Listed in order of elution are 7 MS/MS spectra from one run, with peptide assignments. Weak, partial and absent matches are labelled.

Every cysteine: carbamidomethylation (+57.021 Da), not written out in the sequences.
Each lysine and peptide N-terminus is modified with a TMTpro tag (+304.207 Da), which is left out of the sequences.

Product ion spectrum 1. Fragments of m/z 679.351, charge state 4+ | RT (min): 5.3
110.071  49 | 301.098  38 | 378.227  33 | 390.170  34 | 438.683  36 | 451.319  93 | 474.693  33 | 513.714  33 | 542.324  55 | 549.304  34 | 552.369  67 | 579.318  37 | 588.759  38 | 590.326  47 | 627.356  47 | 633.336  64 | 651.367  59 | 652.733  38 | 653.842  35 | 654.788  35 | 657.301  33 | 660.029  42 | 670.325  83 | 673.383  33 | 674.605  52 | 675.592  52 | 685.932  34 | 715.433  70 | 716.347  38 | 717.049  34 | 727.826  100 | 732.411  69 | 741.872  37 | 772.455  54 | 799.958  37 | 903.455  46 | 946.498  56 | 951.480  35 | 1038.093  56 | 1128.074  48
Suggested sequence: none found

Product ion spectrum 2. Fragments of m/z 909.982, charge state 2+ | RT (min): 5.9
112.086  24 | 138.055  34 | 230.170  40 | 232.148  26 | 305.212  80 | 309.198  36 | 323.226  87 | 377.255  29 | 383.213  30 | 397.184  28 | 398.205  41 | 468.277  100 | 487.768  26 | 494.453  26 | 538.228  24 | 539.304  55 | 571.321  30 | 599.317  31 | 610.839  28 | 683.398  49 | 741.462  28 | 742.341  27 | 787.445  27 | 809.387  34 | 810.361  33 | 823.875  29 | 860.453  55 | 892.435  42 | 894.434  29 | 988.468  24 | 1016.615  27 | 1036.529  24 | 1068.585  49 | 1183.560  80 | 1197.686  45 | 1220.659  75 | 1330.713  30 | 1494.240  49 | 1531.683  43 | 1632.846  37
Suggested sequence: no peptide assigned

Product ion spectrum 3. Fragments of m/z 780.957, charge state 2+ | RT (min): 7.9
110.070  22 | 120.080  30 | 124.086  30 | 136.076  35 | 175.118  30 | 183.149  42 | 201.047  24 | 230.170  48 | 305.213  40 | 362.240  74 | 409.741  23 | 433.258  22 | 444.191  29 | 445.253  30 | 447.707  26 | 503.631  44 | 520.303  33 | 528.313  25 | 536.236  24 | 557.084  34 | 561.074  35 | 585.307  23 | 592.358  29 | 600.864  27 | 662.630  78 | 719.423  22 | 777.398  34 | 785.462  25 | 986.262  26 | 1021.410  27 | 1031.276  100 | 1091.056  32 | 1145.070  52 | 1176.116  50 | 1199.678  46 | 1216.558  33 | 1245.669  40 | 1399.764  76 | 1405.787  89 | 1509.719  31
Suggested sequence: GSAALGGALALAER (30%) / anything else (70%)
Annotation:
mz,ion
175.12,y1
305.21,whole tag
362.24,b1
520.30,b3
1199.68,y13

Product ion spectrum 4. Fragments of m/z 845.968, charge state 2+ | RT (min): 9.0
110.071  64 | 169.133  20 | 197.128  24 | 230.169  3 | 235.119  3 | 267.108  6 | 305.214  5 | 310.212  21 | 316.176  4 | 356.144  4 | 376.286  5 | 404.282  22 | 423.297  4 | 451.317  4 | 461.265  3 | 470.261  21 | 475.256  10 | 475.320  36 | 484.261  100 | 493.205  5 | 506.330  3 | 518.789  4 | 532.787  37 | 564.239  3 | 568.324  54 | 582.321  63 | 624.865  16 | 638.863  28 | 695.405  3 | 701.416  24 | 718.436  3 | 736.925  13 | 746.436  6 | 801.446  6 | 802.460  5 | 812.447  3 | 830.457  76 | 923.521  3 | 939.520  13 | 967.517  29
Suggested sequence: unidentified

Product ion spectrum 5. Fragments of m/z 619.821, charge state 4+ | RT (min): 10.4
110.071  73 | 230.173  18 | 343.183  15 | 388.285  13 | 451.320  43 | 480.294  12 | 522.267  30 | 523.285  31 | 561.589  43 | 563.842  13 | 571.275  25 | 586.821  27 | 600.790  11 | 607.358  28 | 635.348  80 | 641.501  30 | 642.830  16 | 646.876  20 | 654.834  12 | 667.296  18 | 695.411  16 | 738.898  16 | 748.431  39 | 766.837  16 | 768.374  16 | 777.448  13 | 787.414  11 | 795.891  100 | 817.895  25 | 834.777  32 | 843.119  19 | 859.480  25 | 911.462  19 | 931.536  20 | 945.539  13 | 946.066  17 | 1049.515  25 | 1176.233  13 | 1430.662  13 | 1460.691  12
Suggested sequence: not identified

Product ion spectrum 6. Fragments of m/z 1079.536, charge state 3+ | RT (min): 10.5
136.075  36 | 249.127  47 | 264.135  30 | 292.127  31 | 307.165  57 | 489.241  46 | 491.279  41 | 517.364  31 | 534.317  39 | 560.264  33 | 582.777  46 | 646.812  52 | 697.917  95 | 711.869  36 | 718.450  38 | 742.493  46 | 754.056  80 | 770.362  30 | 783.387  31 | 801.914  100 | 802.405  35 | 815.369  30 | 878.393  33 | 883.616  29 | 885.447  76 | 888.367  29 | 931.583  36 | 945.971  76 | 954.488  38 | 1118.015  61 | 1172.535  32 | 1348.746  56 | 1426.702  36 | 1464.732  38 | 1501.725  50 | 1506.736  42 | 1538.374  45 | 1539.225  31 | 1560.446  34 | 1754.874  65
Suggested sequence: unassigned

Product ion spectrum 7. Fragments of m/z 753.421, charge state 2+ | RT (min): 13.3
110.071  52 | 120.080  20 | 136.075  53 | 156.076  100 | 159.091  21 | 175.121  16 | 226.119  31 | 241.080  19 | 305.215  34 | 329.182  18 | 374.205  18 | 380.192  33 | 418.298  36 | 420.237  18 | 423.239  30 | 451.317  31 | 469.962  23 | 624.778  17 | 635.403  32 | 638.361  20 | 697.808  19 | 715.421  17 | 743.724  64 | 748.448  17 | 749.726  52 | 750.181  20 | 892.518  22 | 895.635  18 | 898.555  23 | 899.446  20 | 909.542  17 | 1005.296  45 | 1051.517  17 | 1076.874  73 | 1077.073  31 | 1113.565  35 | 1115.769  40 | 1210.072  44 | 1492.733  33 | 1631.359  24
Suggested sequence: unassigned

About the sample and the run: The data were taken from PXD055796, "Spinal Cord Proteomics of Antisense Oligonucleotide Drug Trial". This one is from Homo sapiens. Conditions of this sample: run type: fraction series; material: spinal cord tissue; extract: high-pH reversed-phase peptide fraction; fraction: 87. The enzyme used for digestion was trypsin. The measurements used Orbitrap Astral as the mass spectrometer and HCD for fragmentation.